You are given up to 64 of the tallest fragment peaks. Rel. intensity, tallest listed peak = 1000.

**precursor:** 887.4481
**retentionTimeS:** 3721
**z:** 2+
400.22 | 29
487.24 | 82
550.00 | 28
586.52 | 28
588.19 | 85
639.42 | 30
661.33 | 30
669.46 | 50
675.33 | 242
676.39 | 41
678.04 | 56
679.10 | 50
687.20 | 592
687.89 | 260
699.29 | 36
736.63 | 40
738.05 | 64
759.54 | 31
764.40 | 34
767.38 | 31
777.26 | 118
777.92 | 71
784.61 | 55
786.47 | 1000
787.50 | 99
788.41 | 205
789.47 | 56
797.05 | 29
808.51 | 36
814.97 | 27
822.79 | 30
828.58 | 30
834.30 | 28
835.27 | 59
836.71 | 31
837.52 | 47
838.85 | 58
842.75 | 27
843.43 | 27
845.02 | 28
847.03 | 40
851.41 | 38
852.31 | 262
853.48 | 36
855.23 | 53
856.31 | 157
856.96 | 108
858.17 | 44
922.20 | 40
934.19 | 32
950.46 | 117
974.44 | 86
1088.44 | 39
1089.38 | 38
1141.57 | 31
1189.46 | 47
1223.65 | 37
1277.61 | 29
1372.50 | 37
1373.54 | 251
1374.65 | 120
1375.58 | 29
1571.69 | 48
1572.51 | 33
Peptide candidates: {"TTPTPSTNSVLSTSTNR[Label:13C(6)15N(4)]": 0.99}
Mods: a heavy SILAC label on R17
Bond coverage: 10 of 16
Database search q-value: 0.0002
Protein's organism: Homo sapiens
Precursor neutral mass: 1772.882 Da
Peak annotations:
y3 400.22
y4 487.24
y5 588.19
y6 675.33
y7 788.41
y9 974.44
y10 1088.44
y13 1373.54
y13(2+) 687.20
y14(2+) 738.05
y15(2+) 786.47
y6 isotope 676.39
y7 isotope 789.47

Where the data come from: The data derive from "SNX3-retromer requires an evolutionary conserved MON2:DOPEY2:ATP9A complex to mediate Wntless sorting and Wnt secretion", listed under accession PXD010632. Sample species: Homo sapiens. Experimental condition: strain: RPE-1; material: cell lysate; extract: GFP nanotrap immunoprecipitation; silac channels: GFP (light), GFP-SNX3 (medium), GFP-SNX12 (heavy). Cleaved with trypsin. Acquisition: CID on LTQ Orbitrap Velos. Fragment masses are of low resolution, good to about 0.5 m/z.